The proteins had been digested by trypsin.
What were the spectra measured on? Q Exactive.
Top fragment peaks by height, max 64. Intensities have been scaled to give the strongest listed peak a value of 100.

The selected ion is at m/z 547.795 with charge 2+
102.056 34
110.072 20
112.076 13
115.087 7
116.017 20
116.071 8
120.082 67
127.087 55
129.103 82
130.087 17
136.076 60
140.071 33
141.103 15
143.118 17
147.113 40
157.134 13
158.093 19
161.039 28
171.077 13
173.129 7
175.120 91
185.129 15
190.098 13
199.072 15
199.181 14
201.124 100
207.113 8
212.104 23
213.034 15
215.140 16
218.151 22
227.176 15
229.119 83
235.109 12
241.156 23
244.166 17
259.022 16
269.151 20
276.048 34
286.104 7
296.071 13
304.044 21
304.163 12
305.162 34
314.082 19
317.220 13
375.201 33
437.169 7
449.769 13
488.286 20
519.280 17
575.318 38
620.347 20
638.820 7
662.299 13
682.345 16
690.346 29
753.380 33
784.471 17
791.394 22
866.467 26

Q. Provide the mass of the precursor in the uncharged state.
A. It is 1093.575 Da, since (m/z − 1.00728) × 2 gives that value.

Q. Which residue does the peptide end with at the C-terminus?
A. Lysine (K)

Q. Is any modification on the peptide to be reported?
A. None.

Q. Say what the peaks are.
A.
147.113: y1
218.151: y2
317.220: y3
519.280: y5
682.345: y6
753.380: y7
866.467: y8
229.119: b2
129.103: y1-H2O
130.087: y1-NH3
201.124: a2
437.169: int. AYSD
102.056: imm(E)
136.076: imm(Y)

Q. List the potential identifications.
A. VEIAYSDVAK (prob. 99%)

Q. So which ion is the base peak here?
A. Identity of m/z 201.124: a2 - the first 2 residues (VE), charge 1+, minus CO.

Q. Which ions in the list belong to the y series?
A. y1, y2, y3, y5, y6, y7 and y8.